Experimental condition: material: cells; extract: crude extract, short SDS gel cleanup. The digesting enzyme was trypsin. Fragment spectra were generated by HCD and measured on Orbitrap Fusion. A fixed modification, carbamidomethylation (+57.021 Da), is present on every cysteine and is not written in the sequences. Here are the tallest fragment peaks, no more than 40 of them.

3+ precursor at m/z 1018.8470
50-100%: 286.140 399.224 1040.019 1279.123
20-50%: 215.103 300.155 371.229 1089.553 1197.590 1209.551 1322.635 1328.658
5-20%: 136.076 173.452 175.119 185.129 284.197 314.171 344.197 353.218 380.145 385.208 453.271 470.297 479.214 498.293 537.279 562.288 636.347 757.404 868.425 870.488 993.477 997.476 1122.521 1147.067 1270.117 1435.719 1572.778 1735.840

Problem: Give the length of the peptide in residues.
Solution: A total of 26 residues.

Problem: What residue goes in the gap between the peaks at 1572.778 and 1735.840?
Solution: The step is 163.062; tyrosine (Y) has residue mass 163.063 and matches it.

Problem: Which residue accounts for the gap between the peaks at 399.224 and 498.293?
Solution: The two peaks differ by 99.069; this matches valine (V), residue mass 99.068.

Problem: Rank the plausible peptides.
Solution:
- VDALVYTDVPFVYHLISENQDVAQYR	near certain

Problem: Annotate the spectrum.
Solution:
* 136.076 = Y immonium
* 175.119 = y1
* 185.129 = int(AL)
* 215.103 = b2
* 284.197 = int(ALV)
* 286.140 = b3
* 300.155 = int(DAL)
* 344.197 = int(VPF)
* 371.229 = a4
* 380.145 = int(YTD)
* 399.224 = b4
* 470.297 = a5
* 479.214 = int(VYTD)
* 498.293 = b5
* 537.279 = y4
* 636.347 = y5
* 757.404 = int(PFVYHL)
* 868.425 = y14^2
* 993.477 = y8
* 1040.019 = y17^2
* 1089.553 = y18^2
* 1122.521 = y9
* 1147.067 = y19^2
* 1197.590 = y20^2
* 1209.551 = y10
* 1270.117 = y21-H2O^2
* 1279.123 = y21^2
* 1322.635 = y11
* 1328.658 = y22^2
* 1435.719 = y12
* 1572.778 = y13
* 1735.840 = y14